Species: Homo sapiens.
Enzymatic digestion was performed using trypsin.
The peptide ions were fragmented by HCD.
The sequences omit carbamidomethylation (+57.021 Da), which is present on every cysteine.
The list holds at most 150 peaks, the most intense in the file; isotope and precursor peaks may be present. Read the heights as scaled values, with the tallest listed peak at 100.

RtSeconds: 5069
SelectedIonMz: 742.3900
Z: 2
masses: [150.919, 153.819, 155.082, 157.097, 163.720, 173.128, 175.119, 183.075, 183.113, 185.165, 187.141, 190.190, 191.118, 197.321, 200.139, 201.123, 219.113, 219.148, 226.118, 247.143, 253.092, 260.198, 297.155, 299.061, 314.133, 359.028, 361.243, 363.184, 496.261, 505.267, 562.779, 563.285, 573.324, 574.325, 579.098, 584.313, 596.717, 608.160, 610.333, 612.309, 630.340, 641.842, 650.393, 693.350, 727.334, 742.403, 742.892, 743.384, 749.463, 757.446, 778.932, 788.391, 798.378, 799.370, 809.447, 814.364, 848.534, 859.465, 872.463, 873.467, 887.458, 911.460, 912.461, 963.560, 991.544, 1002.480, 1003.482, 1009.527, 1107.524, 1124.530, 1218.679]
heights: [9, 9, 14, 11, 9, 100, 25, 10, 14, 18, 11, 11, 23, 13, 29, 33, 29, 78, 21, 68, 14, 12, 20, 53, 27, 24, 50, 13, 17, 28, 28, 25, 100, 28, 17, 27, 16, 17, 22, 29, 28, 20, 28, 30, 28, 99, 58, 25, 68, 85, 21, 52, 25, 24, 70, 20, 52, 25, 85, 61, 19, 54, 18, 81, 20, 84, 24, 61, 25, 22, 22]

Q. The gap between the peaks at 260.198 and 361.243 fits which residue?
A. Gap of 101.045 observed, consistent with residue mass 101.048 for threonine (T).

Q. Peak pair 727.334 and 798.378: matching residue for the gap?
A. The observed gap, 71.044, agrees with the residue mass of alanine (A), 71.037.

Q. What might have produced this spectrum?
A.
  VFLDHN[Deamidated]ALPDTLK (very strong, 99%)

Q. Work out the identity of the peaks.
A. 573.324 = y_5, 872.463 = y_8, 757.446 = y_7, 219.148 = a_2, 247.143 = b_2, 1009.527 = y_9, 873.467 = y_8 isotope, 911.460 = b_8, 361.243 = y_3, 612.309 = b_5, 727.334 = b_6, 574.325 = y_5 isotope, 505.267 = y_9++, 562.779 = y_10++, 314.133 = internal-PDT, 584.313 = a_5, 563.285 = y_10++ isotope, 1107.524 = y_10-NH3, 798.378 = b_7, 912.461 = b_8 isotope, 496.261 = y_9-H2O++, 260.198 = y_2

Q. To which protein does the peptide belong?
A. Integrin beta-2 (ITGB2, P05107), residues 367 to 379.

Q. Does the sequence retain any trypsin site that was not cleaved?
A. None were missed.